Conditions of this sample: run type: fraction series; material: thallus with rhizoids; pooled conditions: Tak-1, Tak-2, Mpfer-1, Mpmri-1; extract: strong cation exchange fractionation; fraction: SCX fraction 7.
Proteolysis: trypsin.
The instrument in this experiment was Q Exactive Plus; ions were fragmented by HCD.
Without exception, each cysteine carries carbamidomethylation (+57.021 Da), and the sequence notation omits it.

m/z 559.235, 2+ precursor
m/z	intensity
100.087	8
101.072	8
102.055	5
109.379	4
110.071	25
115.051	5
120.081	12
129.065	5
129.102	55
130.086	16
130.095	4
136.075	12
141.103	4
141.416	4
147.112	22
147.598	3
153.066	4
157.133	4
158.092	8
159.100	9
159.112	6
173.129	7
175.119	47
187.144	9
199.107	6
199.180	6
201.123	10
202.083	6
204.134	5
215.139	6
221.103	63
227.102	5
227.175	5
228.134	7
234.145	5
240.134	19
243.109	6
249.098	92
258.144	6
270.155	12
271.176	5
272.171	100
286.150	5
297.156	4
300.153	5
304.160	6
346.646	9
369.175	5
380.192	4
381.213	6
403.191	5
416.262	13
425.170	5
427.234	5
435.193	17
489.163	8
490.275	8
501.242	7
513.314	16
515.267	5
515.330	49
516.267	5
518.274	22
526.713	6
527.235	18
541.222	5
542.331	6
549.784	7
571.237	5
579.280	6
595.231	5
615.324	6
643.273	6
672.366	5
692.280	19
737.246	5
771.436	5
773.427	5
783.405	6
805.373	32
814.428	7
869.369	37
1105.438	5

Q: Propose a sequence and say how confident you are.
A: [Gln->pyro-Glu]-QHPEM[Oxidation]DFSK
Confidence in the match: secure

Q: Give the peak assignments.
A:
249.098  b2
221.103  a2
129.102  y1-H2O
869.369  y7
805.373  y7-CH4SO
110.071  immonium H
147.112  y1
527.235  precursor-CH4SO^2
435.193  y7^2
130.086  y1-NH3
120.081  immonium F
489.163  PEM[Oxidation]D internal
101.072  immonium Q
381.213  y3
579.280  y5-CH4SO
643.273  y5
737.246  b6
234.145  y2
102.055  immonium E
403.191  y7-CH4SO^2
Probably co-isolated: KGNAFPPANSPCCQK, 3+, precursor 559.26. Ions: b5 518.274, y4 595.231, b6 615.324, y5 692.280